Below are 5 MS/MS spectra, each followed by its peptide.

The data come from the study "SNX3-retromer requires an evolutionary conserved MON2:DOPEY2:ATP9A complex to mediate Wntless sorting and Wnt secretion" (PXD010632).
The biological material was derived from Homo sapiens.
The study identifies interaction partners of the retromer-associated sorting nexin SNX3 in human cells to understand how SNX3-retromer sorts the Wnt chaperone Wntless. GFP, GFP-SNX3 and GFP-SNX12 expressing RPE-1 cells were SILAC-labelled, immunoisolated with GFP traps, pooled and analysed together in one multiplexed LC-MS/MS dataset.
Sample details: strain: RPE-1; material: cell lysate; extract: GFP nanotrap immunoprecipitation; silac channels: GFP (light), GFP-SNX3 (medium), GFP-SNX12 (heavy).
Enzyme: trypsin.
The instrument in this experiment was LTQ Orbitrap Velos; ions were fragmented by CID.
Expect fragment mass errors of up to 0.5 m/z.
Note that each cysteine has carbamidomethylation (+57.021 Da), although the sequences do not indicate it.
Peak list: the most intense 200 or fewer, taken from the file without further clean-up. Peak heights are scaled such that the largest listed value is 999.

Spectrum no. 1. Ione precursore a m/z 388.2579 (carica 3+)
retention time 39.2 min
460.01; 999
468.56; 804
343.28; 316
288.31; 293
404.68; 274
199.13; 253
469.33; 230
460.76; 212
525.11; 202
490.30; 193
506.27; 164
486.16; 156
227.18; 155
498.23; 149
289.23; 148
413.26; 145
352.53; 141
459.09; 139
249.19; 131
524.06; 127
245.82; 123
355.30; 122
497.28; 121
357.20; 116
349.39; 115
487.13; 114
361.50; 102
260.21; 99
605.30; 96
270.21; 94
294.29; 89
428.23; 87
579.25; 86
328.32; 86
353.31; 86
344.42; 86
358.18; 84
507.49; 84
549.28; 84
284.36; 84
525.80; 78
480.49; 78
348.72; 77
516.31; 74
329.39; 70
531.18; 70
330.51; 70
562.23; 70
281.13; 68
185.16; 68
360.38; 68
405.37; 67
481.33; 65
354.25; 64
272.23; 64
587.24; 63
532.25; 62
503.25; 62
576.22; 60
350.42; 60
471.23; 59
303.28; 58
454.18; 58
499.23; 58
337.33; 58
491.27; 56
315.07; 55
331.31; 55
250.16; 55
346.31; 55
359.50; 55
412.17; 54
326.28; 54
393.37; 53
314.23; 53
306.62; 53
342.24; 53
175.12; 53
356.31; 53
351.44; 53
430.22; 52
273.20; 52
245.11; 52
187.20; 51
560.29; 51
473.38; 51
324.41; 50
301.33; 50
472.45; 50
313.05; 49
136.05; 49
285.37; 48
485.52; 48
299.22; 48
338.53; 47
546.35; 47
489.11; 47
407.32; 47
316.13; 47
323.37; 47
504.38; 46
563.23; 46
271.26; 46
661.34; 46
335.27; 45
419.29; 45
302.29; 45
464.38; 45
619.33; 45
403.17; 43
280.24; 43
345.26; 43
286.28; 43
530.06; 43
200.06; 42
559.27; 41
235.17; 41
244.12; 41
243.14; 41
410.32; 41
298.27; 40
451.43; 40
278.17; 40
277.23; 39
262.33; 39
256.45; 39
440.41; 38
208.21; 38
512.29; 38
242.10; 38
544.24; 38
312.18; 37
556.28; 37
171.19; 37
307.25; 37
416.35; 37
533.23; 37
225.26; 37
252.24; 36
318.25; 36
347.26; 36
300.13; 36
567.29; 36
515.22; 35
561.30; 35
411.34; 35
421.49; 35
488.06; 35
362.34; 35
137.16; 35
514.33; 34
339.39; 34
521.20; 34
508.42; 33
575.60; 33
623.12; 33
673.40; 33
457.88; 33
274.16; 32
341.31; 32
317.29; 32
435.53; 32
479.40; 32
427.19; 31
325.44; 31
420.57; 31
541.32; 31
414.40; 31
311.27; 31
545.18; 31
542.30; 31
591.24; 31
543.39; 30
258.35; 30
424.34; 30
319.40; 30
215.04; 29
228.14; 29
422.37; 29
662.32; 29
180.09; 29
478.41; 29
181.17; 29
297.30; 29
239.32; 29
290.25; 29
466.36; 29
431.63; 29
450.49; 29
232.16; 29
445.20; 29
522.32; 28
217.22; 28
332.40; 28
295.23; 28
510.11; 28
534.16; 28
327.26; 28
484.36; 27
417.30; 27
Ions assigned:
  294.29 y2 +IR[+6.0201]
  490.30 y4 +PV
  404.68 y7^2 +GK[+4.0251]E
  468.56 y8^2 +Q
  227.18 b2 +LL
  355.30 b3 +Q
  460.01 y8-18^2
  199.13 a2
  491.27 y4 M+1
Peptide call: LLQGK[+4.0251]EPVIR[+6.0201]
Confidence: 99%

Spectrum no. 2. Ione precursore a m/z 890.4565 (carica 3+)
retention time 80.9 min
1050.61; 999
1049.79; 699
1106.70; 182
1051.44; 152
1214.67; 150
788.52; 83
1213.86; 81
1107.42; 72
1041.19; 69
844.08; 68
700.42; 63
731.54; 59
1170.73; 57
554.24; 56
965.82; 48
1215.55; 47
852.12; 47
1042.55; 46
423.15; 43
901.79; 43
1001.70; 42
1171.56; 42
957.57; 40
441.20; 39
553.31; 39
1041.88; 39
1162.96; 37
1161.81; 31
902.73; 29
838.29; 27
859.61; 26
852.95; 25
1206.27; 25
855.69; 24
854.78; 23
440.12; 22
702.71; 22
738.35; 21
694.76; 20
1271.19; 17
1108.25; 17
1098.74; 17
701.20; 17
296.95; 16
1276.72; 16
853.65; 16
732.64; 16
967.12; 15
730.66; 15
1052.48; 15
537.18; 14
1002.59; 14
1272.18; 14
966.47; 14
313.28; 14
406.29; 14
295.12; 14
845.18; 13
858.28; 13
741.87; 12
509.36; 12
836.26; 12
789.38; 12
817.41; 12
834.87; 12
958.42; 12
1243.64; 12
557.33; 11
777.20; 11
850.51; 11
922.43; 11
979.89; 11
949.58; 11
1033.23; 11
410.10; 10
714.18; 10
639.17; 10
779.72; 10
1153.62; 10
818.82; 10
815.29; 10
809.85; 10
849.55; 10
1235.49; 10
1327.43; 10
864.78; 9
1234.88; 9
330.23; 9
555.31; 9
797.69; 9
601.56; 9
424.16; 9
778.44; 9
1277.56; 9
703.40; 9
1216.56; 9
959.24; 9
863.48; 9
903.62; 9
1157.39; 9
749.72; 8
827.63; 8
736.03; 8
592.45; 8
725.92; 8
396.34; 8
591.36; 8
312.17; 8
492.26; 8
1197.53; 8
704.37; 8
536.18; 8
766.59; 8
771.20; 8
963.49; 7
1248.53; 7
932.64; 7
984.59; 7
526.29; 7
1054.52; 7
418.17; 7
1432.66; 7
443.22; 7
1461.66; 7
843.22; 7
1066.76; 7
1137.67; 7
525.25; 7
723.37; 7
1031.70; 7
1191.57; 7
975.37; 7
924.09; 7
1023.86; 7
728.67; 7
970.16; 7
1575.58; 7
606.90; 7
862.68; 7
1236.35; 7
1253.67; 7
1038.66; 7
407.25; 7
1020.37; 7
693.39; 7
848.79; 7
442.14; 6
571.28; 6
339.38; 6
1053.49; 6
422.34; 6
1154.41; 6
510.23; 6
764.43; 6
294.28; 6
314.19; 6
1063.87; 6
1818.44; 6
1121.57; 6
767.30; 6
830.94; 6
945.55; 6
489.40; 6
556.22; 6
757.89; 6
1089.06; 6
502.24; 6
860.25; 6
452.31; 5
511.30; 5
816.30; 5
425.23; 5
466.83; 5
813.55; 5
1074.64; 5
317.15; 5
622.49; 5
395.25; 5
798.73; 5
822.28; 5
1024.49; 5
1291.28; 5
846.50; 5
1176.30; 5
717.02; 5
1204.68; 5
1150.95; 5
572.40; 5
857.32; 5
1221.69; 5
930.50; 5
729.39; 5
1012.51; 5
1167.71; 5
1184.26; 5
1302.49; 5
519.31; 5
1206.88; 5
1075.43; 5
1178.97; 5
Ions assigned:
  731.54 y12^2
  788.52 y13^2 +N
  1001.70 y17^2
  1049.79 y18^2 +P
  700.42 y18^3
  1106.70 y19^2 +L
  738.35 y19^3
  1170.73 y20^2 +Q
  1213.86 y21^2 +S
  1041.19 y18-18^2
  1161.81 y20-18^2
  440.12 b4-18
  441.20 b4-17
  553.31 b5-18
  554.24 b5-17
  442.14 b4-17 M+1
  555.31 b5-17 M+1
Peptide call: QNSQLPAQVQNGPSQEELEIQR[+10.0083]R[+10.0083]
Confidence: 99%

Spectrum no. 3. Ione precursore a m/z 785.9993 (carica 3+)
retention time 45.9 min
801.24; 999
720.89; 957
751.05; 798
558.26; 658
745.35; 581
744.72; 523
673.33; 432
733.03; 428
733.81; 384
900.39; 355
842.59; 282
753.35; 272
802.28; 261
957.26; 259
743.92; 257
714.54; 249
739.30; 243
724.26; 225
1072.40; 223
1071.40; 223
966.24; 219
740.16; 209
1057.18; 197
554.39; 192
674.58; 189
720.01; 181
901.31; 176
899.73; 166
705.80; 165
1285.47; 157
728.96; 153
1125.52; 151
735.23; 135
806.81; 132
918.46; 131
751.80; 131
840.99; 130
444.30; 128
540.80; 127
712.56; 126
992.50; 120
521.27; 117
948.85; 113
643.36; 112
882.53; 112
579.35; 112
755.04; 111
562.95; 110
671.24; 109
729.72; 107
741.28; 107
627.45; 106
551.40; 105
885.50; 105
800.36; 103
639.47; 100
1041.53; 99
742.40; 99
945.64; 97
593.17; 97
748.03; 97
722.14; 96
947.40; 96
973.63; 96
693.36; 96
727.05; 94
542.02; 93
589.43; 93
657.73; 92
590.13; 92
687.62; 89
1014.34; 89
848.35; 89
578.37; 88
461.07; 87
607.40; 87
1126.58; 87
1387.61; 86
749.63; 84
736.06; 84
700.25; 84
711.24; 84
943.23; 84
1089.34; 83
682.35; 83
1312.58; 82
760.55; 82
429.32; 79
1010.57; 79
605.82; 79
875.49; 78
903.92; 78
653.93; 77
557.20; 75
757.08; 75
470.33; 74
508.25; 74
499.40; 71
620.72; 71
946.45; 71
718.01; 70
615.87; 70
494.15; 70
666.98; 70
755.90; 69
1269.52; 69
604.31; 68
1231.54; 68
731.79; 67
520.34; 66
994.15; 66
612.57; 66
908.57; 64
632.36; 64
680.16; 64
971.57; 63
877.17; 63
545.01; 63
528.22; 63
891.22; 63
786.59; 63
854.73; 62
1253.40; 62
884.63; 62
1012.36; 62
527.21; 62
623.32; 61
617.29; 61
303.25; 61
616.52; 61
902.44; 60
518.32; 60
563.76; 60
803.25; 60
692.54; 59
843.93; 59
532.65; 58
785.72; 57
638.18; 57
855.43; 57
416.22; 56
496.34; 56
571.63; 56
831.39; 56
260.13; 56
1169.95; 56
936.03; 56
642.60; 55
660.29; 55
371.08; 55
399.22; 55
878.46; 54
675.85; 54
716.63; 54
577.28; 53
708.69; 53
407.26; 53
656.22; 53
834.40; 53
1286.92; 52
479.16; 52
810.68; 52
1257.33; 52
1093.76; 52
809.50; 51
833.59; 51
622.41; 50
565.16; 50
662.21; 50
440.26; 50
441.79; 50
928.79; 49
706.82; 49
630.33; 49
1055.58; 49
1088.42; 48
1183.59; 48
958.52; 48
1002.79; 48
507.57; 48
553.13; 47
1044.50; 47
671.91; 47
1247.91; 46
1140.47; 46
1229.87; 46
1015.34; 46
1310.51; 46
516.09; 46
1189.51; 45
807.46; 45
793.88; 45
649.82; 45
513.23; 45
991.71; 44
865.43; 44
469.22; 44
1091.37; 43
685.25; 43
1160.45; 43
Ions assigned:
  444.30 y4
  558.26 y6 +GG
  673.33 y7 +D
  801.24 y9 +GA
  900.39 y10 +V
  1014.34 y12 +GG
  1071.40 y13 +G
  1231.54 y14 +C
  918.46 y19^2
  521.27 b5
  1012.36 b9
  1125.52 b10 +L
  1285.47 b11 +C
  643.36 b11^2
  700.25 b13^2 +GG
  728.96 b14^2 +G
  806.81 b16^2 +VG
  842.59 b17^2 +A
  957.26 y11 or b20^2
  802.28 y9 M+1
  901.31 y10 M+1
  1015.34 y12 M+1
  1126.58 b10 M+1
Peptide call: GR[+10.0083]EPASCEDLCGGGVGADGGGSDR[+10.0083]
Confidence: 90%

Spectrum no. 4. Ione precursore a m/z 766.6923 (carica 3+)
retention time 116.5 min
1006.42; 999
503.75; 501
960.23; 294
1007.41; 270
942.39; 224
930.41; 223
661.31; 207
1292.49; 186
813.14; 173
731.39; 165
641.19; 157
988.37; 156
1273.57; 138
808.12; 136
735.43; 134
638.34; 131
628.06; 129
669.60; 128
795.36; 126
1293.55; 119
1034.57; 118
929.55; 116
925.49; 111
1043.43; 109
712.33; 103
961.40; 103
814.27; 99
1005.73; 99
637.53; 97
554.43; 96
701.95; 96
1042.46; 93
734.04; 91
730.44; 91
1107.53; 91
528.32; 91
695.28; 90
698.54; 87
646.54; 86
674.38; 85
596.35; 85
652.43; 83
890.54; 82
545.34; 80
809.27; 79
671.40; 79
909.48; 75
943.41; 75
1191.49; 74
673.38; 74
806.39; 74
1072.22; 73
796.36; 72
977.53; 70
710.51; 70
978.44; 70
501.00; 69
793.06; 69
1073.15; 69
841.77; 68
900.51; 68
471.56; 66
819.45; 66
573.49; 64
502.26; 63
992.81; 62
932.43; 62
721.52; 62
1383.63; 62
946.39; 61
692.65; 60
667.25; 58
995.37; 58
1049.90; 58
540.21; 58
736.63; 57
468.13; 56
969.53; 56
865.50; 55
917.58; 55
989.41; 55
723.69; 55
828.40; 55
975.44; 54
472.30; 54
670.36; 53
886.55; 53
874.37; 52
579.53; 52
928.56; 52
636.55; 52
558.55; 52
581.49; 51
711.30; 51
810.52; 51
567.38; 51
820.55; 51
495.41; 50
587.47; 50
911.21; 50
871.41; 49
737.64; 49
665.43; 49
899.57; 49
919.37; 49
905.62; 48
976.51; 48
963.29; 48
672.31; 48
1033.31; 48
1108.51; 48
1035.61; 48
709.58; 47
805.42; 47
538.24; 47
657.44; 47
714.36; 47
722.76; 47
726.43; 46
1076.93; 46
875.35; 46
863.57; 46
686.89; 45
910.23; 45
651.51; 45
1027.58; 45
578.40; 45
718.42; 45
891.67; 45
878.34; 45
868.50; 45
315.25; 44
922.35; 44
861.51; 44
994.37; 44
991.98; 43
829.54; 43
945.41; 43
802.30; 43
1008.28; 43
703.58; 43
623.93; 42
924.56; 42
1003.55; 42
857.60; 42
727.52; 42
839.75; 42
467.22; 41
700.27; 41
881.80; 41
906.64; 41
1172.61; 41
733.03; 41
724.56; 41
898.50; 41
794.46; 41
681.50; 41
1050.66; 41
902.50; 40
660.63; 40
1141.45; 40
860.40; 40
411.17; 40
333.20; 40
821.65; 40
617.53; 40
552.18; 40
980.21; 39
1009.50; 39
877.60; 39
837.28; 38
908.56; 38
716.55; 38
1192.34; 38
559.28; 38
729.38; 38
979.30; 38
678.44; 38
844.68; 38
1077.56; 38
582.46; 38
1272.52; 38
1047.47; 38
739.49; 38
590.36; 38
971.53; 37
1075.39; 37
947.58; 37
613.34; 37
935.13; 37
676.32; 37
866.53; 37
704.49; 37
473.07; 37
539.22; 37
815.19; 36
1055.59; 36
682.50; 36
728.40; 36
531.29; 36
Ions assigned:
  661.31 y5
  808.12 y6 +F
  1006.42 y8 +PT
  503.75 y8^2
  1191.49 y10 +GQ
  596.35 y10^2
  669.60 y11^2 +F
  641.19 b5
  712.33 b6 +A
  813.14 b7 +T
  960.23 b8 +F
  1107.53 b9 +F
  554.43 b9^2
  1292.49 b11 +GQ
  988.37 y8-18
  795.36 b7-18
  942.39 b8-18
  545.34 b9-18^2
  890.54 b15-18^2
  695.28 b12^2 or b6-17
  796.36 b7-18 M+1
  809.27 y6 M+1
  814.27 b7 M+1
  943.41 b8-18 M+1
  961.40 b8 M+1
  989.41 y8-18 M+1
  1007.41 y8 M+1
  1108.51 b9 M+1
  1192.34 y10 M+1
  1293.55 b11 M+1
Peptide call: NHEFIATFFGQPTFCSVCK[+8.0142]
Confidence: 99%

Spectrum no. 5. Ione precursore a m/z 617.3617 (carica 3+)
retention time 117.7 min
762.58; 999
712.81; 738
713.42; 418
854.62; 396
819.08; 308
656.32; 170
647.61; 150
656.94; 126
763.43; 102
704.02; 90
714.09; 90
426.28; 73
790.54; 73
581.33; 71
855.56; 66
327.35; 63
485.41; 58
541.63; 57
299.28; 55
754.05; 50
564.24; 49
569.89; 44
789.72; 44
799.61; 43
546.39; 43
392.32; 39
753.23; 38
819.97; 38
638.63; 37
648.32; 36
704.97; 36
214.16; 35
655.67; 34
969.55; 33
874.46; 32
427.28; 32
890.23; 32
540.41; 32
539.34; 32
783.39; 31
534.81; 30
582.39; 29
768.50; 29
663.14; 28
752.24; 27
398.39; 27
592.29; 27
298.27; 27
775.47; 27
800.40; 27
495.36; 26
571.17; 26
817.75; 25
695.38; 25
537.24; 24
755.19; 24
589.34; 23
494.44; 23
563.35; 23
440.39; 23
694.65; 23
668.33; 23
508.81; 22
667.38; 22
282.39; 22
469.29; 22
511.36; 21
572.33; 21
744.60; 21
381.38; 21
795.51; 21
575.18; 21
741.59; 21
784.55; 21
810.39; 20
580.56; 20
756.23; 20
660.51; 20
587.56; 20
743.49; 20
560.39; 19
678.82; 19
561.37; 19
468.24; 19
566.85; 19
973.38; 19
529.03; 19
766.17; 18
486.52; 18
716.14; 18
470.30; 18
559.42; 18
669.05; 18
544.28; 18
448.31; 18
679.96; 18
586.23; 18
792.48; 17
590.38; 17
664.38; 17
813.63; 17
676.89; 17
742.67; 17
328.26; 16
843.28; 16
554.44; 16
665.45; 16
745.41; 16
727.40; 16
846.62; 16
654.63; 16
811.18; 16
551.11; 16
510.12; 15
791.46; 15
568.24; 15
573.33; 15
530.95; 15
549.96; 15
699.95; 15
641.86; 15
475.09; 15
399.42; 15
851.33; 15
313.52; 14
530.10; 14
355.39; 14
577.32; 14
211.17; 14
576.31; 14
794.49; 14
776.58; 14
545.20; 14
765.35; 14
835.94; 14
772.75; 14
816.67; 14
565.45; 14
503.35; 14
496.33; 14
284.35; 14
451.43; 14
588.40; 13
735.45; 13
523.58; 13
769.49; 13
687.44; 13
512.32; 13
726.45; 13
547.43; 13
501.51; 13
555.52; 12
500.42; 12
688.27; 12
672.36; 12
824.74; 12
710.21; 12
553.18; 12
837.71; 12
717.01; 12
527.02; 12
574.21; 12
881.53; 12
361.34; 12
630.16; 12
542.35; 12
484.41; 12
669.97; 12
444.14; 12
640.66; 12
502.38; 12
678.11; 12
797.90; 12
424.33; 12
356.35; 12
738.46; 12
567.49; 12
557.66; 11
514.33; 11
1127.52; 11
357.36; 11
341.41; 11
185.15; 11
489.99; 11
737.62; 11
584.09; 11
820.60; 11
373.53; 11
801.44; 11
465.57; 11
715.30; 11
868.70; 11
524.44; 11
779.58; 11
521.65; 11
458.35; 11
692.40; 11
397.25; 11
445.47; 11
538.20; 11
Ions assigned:
  298.27 y2 +LR[+10.0083]
  563.35 y4 +K[+8.0142]E
  783.39 y6 +GY
  969.55 y7 +W
  656.32 y10^2 +QTI
  762.58 y12^2 +VL
  819.08 y13^2 +L
  854.62 y14^2 +A
  327.35 b4
  426.28 b5 +V
  539.34 b6 +L
  667.38 b7 +Q
  768.50 b8 +T
  647.61 y10-18^2
  712.81 y11^2 or b13^2
  769.49 b8 M+1
  784.55 y6 M+1
Peptide call: AAALVLQTIWGYK[+8.0142]ELR[+10.0083]
Confidence: 99%